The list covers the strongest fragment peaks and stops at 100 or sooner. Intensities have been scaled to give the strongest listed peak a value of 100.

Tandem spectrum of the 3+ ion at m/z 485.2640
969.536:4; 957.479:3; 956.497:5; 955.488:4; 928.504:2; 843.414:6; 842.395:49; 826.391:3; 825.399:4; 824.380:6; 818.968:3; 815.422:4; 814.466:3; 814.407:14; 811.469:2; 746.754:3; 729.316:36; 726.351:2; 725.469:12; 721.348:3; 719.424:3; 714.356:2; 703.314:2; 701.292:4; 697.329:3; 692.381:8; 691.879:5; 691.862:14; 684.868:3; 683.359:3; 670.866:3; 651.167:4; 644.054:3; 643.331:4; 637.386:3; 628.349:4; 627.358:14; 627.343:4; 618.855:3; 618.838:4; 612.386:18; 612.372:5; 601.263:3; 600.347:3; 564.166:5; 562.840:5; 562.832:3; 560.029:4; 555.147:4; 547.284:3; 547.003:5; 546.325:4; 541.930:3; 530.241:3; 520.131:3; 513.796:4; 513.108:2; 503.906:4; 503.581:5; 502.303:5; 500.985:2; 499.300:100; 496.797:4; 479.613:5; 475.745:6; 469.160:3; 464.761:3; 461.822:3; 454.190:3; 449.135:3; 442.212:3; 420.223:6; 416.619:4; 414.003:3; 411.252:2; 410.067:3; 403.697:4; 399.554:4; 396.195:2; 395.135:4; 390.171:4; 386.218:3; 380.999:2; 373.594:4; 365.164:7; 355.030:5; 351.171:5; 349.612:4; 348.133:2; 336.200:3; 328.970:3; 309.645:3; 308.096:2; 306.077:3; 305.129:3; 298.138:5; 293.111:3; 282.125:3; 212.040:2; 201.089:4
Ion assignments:
201.09 b2
365.16 b6(2+)
499.30 y4
562.83 y9(2+)
601.26 b5
612.39 y5
618.84 y10-NH3(2+)
627.36 y10(2+)
683.36 y11-NH3(2+)
691.88 y11(2+)
692.38 y11(2+) isotope
725.47 y6
729.32 b6
814.41 a7
824.38 b7-H2O
842.40 b7
955.49 b8
956.50 b8 isotope
Suggested sequence: AEERDQLLPNLR (very high)
Elemental formula: C61H104N20O21; Matched intensity: 50%; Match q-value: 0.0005; From protein: Pterin-4-alpha-carbinolamine dehydratase (Pcbd1, P61458); Precursor neutral mass: 1452.770 Da; Residues whose order the peaks leave open: R4-D5, P9-R12

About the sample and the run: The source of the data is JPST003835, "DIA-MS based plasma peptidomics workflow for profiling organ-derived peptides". Sample species: Mus musculus. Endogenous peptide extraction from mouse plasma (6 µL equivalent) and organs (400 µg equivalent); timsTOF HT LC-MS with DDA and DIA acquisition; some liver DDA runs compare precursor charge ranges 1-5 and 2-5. Experimental condition: material: liver; extract: endogenous peptide extract. Which protease was used? None; the peptides were measured undigested. The data come from timsTOF HT.